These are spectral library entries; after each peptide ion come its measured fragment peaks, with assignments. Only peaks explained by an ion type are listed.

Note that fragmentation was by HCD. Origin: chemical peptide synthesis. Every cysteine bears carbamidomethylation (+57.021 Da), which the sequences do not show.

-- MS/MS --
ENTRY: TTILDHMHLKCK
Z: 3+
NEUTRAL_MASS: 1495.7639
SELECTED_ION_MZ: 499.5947
mass Height assignment
129.102 0.15 y1-H2O+
130.086 0.15 y1-NH3+
147.113 0.07 y1+
175.107 0.20 a2+
203.102 0.24 b2+
298.176 0.07 b3-H2O+
307.143 0.10 y2+
432.230 0.07 y10+++
435.236 0.05 y3+
477.242 0.19 y7++
493.590 0.11 precursor-H2O+++
493.920 0.14 precursor-NH3+++
534.757 0.16 y8++
582.294 0.09 y9-H2O++
591.298 0.63 y9++
638.835 0.10 y10-H2O++
647.842 1.00 y10++
685.383 0.08 y5+
689.361 0.06 y11-H2O++
698.365 0.25 y11++
Confidence: confident

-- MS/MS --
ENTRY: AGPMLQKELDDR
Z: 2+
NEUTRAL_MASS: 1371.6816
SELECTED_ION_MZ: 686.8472
mass Height assignment
127.086 0.05 internal GP-CO
155.081 0.09 internal GP
158.092 0.04 y1-NH3+
175.119 0.57 y1+
201.105 0.19 internal PM-CO
226.118 0.55 b3+
229.100 0.25 internal PM
242.150 0.07 internal LQ
273.118 0.06 y2-NH3+
286.121 0.12 internal GPM
290.145 1.00 y2+
329.163 0.09 a4+
342.184 0.10 internal PML
357.159 0.13 b4+
399.206 0.05 internal GPML
405.172 0.08 y3+
442.248 0.12 a5+
470.242 0.13 b5+
508.772 0.05 y8++
518.256 0.19 y4+
622.818 0.13 y10++
629.288 0.04 y5-H2O+
647.299 0.31 y5+
651.329 0.10 y11++
775.394 0.53 y6+
885.440 0.13 y7-H2O+
886.429 0.25 y7-NH3+
903.452 0.47 y7+
999.512 0.05 y8-NH3+
1016.535 0.47 y8+
1147.577 0.18 y9+
Confidence: confident

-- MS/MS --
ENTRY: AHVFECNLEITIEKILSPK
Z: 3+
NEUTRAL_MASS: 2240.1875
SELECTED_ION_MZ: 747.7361
mass Height assignment
129.102 0.33 y1-H2O+
130.086 0.22 y1-NH3+
147.113 0.60 y1+
209.103 0.73 b2+
244.165 0.23 y2+
308.171 0.44 b3+
331.198 0.20 y3+
571.366 0.17 y10++
741.725 0.31 precursor-H2O+++
814.513 0.18 y7+
829.458 0.15 y14++
858.352 0.17 b7+
893.982 0.23 y15++
927.590 0.16 y8+
967.517 0.87 y16++
971.451 0.16 b8+
1017.055 1.00 y17++
1028.630 0.38 y9+
1100.482 0.25 b9+
1141.714 0.23 y10+
1270.762 0.16 y11+
Confidence: confident

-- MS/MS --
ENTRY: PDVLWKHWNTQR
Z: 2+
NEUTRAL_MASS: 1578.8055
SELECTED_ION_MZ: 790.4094
mass Height assignment
110.071 0.06 imm H
159.092 0.15 imm W
175.119 0.15 y1+
185.092 0.12 a2+
213.087 0.92 b2+
215.103 0.04 internal DV
272.175 0.04 internal LW-CO
284.160 0.10 a3+
296.151 0.04 internal HW-CO
300.169 0.06 internal LW
303.177 0.05 y2+
312.155 1.00 b3+
315.180 0.08 internal WK
324.144 0.12 internal HW
397.243 0.15 a4+
404.222 0.06 y3+
421.207 0.07 y6++
425.239 0.17 b4+
452.242 0.04 internal WKH
501.243 0.05 y4-NH3+
518.267 0.13 y4+
583.327 0.07 a5+
611.320 0.04 b5+
684.363 0.04 y10++
687.319 0.05 y5-NH3+
704.347 0.38 y5+
824.381 0.11 y6-NH3+
841.406 0.80 y6+
858.460 0.06 b7-H2O+
952.481 0.06 y7-NH3+
969.500 0.50 y7+
1138.544 0.05 y8-NH3+
1155.581 0.43 y8+
1268.663 0.14 y9+
Confidence: confident